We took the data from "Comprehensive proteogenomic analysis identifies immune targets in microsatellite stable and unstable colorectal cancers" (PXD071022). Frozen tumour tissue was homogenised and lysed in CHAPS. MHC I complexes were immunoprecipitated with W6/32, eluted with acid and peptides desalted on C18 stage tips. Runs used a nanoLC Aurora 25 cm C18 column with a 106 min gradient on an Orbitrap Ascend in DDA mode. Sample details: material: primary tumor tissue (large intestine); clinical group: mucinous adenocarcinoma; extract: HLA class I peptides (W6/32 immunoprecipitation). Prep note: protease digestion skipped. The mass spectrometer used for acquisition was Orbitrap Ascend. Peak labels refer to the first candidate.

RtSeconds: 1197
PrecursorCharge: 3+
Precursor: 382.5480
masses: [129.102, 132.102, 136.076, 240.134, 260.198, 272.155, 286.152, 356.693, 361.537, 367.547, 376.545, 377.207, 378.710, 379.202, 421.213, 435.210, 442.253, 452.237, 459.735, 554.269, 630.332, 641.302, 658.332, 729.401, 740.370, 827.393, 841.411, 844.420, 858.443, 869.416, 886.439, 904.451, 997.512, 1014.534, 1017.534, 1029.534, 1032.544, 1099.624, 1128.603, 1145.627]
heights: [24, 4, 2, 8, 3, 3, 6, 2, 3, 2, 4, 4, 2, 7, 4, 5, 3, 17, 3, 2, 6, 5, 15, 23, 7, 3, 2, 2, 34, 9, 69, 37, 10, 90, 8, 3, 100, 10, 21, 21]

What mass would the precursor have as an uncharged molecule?
Evaluating 3 × (m/z − 1.00728) gives 1144.622 Da.

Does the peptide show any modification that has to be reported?
The answer is no.

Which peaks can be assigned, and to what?
1014.534 → b8
886.439 → b7
858.443 → a7
1145.627 → precursor
658.332 → b5
997.512 → b8-17
869.416 → b7-17
740.370 → b6-17
379.202 → b6^2+
630.332 → a5
286.152 → b2
641.302 → b5-17
435.210 → b7-17^2+
132.102 → y1
376.545 → precursor-18^3+
442.253 → b3
260.198 → y2
554.269 → b4-17

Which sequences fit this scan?
1) RERESVEKI - 0.99

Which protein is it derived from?
A-kinase anchor protein 9 (AKAP9, Q99996), residues 2435 to 2443.